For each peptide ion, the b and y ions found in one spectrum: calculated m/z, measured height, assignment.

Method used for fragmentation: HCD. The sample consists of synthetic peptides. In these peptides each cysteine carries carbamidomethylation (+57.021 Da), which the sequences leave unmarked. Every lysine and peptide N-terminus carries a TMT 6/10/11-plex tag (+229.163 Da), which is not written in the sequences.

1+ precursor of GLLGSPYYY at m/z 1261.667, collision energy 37
(287.192, 529) "b1";(345.145, 80) "y2";(400.276, 999) "b2";(513.360, 589) "b3";(570.381, 789) "b4";(605.261, 20) "y4";(657.413, 450) "b5";(754.466, 20) "b6";(917.529, 70) "b7";(1080.593, 10) "b8"

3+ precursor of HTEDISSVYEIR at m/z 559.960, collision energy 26
(175.119, 50) "y1";(234.642, 20) "b2^2+";(288.203, 140) "y2";(290.658, 50) "y4^2+";(299.163, 130) "b3^2+";(340.192, 30) "y5^2+";(356.677, 999) "b4^2+";(367.229, 70) "b1";(383.708, 10) "y6^2+";(413.219, 280) "b5^2+"
(417.246, 120) "y3";(427.224, 30) "y7^2+";(456.735, 260) "b6^2+";(468.277, 30) "b2";(500.251, 60) "b7^2+";(541.280, 60) "y9^2+";(549.785, 20) "b8^2+";(580.309, 779) "y4";(597.319, 90) "b3";(631.317, 20) "b9^2+"
(679.377, 290) "y5";(712.346, 659) "b4";(766.409, 559) "y6";(825.430, 140) "b5";(853.441, 769) "y7";(912.462, 60) "b6";(966.525, 50) "y8";(999.494, 50) "b7";(1081.552, 90) "y9";(1098.563, 30) "b8"

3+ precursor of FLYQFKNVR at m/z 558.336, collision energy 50
(175.119, 669) "y1";(274.187, 90) "y2";(377.239, 999) "b1";(388.230, 70) "y3";(490.323, 819) "b2";(653.386, 320) "b3";(781.445, 190) "b4";(892.557, 30) "y5";(928.513, 50) "b5";(1020.615, 30) "y6"
(1183.678, 60) "y7";(1296.763, 20) "y8"

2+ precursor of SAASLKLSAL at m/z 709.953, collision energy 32
(203.139, 10) "y2";(317.202, 240) "b1";(388.239, 210) "b2";(459.276, 210) "b3";(508.829, 689) "b6^2+";(546.308, 150) "b4";(565.371, 769) "b7^2+";(608.887, 999) "b8^2+";(644.405, 849) "b9^2+";(659.393, 150) "b5"
(760.513, 200) "y5";(873.597, 90) "y6";(960.629, 180) "y7";(1016.650, 20) "b6";(1031.666, 170) "y8";(1102.703, 190) "y9"

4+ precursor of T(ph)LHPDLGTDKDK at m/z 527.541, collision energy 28
(331.167, 200) "b3^2+";(376.276, 80) "y1";(411.184, 60) "b1";(424.784, 100) "y3^2+";(437.207, 160) "b5^2+";(482.297, 60) "y4^2+";(482.945, 999) "y9^3+";(491.303, 20) "y2";(493.749, 50) "b6^2+";(524.268, 30) "b2"
(528.631, 90) "y10^3+";(532.821, 90) "y5^2+";(561.332, 360) "y6^2+";(566.326, 50) "y11^3+";(577.962, 20) "b11^3+";(617.874, 320) "y7^2+";(630.297, 20) "b9^2+";(661.327, 250) "b3";(675.387, 160) "y8^2+";(723.914, 310) "y9^2+"

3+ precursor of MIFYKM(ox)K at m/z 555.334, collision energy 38
(361.211, 999) "b1";(376.276, 490) "y1";(474.295, 619) "b2";(522.320, 70) "y4^2+";(523.311, 80) "y2";(571.346, 320) "b5^2+";(595.854, 100) "y5^2+";(621.363, 549) "b3";(652.396, 100) "y6^2+";(784.427, 150) "b4"

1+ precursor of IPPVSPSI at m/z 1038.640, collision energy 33
(316.187, 60) "y3";(343.254, 290) "b1";(403.219, 50) "y4";(440.307, 50) "b2";(599.340, 50) "y6";(636.428, 70) "b4";(696.393, 999) "y7";(723.460, 80) "b5"

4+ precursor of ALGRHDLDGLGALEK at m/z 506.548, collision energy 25
(253.163, 10) "y2^2+";(309.705, 120) "y3^2+";(376.276, 340) "y1";(388.882, 20) "b9^3+";(426.577, 20) "b10^3+";(440.254, 20) "b6^2+";(445.584, 150) "b11^3+";(469.263, 50) "b12^3+";(505.318, 589) "y2";(554.309, 50) "b8^2+"
(582.820, 130) "b9^2+";(618.402, 130) "y3";(639.362, 110) "b10^2+";(667.873, 559) "b11^2+";(703.391, 999) "b12^2+";(746.461, 20) "y5";(759.933, 140) "b13^2+"

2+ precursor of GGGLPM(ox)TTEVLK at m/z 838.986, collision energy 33
(287.192, 90) "b1";(344.213, 50) "b2";(376.276, 500) "y1";(401.235, 290) "b3";(489.360, 320) "y2";(514.319, 999) "b4";(582.331, 50) "y8^2+";(588.428, 220) "y3";(717.471, 150) "y4";(758.407, 20) "b6"
(818.518, 240) "y5";(859.455, 20) "b7";(919.566, 130) "y6";(960.502, 10) "b8";(1089.545, 80) "b9";(1163.654, 220) "y8";(1188.613, 70) "b10";(1301.697, 60) "b11"

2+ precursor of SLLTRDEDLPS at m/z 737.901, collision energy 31
(203.103, 340) "y2";(316.187, 20) "y3";(317.202, 40) "b1";(400.763, 20) "b5^2+";(430.286, 30) "b2";(458.277, 120) "b6^2+";(522.798, 50) "b7^2+";(543.370, 30) "b3";(579.804, 30) "y10^2+";(580.311, 999) "b8^2+"
(636.854, 310) "b9^2+";(644.418, 10) "b4";(685.380, 100) "b10^2+";(1158.600, 10) "y10";(1159.616, 40) "b8";(1272.700, 40) "b9"

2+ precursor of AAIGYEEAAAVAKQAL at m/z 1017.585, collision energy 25
(301.207, 210) "b1";(372.244, 290) "b2";(485.328, 569) "b3";(542.350, 140) "b4";(688.456, 170) "y4";(705.413, 230) "b5";(759.493, 350) "y5";(834.456, 210) "b6";(852.490, 549) "b13^2+";(858.561, 200) "y6"
(916.520, 889) "b14^2+";(929.598, 200) "y7";(952.038, 999) "b15^2+";(963.498, 210) "b7";(1000.635, 150) "y8";(1034.536, 200) "b8";(1071.672, 190) "y9";(1105.573, 140) "b9";(1176.610, 180) "b10";(1200.715, 110) "y10"
(1275.678, 230) "b11";(1329.758, 110) "y11";(1346.715, 110) "b12";(1492.821, 110) "y12";(1549.842, 200) "y13"

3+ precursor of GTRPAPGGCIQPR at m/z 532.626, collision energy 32
(175.119, 220) "y1";(272.172, 210) "y2";(272.674, 450) "b3^2+";(356.719, 200) "b5^2+";(400.230, 90) "y3";(433.756, 60) "b7^2+";(442.724, 699) "y8^2+";(542.282, 609) "b9^2+";(544.340, 80) "b3";(598.824, 430) "b10^2+"
(662.853, 999) "b11^2+";(730.366, 140) "y6";(787.388, 240) "y7";(884.441, 839) "y8";(1052.531, 230) "y10"

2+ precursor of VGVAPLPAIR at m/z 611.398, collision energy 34
(175.119, 909) "y1";(288.203, 40) "y2";(329.239, 809) "b1";(359.240, 100) "y3";(386.260, 350) "b2";(456.293, 170) "y4";(485.328, 629) "b3";(556.366, 939) "b4";(569.377, 180) "y5";(653.418, 160) "b5"
(666.430, 629) "y6";(737.467, 470) "y7";(766.502, 899) "b6";(836.535, 140) "y8";(863.555, 160) "b7";(893.557, 999) "y9";(934.592, 270) "b8";(1047.676, 190) "b9"